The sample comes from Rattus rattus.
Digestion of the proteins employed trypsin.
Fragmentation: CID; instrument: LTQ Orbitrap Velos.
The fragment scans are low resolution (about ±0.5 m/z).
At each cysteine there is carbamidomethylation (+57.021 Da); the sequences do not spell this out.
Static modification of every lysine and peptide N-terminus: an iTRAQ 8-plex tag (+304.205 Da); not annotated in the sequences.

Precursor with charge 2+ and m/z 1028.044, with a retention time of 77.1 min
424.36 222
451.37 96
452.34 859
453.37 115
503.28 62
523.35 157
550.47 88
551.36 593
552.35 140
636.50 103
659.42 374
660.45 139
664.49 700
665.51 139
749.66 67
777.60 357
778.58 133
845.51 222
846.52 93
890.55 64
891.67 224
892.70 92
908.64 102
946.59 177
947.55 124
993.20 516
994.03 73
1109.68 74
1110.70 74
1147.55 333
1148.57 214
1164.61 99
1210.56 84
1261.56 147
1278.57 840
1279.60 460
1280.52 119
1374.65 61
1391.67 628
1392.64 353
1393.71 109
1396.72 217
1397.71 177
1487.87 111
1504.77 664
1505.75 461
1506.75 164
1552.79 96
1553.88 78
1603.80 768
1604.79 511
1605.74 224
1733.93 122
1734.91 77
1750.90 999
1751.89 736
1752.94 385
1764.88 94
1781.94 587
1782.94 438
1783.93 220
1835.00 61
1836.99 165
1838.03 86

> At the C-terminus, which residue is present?
R = arginine.

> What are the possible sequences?
FVLINW[Dioxidation]TGEGVNDVR [90%]

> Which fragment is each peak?
a1 at 424.36 | b1 at 452.34 | b1 iso1 at 453.37 | y4 at 503.28 | a2 at 523.35 | b2 at 551.36 | b2 iso1 at 552.35 | a3 at 636.50 | y6 at 659.42 | y6 iso1 at 660.45 | b3 at 664.49 | b3 iso1 at 665.51 | a4 at 749.66 | b4 at 777.60 | b4 iso1 at 778.58 | y8 at 845.51 | y8 iso1 at 846.52 | b5 at 891.67 | b5 iso1 at 892.70 | y9 at 946.59 | y9 iso1 at 947.55 | b6 at 1109.68 | y10-NH3 at 1147.55 | y10-NH3 iso1 at 1148.57 | y10 at 1164.61 | y11-NH3 at 1261.56 | y11 at 1278.57 | y11 iso1 at 1279.60 | y12-NH3 at 1374.65 | y12 at 1391.67 | y12 iso1 at 1392.64 | b9 at 1396.72 | b9 iso1 at 1397.71 | y13 at 1504.77 | y13 iso1 at 1505.75 | b11 at 1552.79 | b11 iso1 at 1553.88 | y14 at 1603.80 | y14 iso1 at 1604.79 | b13-NH3 at 1764.88 | b13 at 1781.94 | b13 iso1 at 1782.94

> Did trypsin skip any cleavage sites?
Zero missed sites.

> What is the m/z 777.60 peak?
The identity of the m/z 777.60 peak is b4: the first 4 residues (FVLI), charge 1+.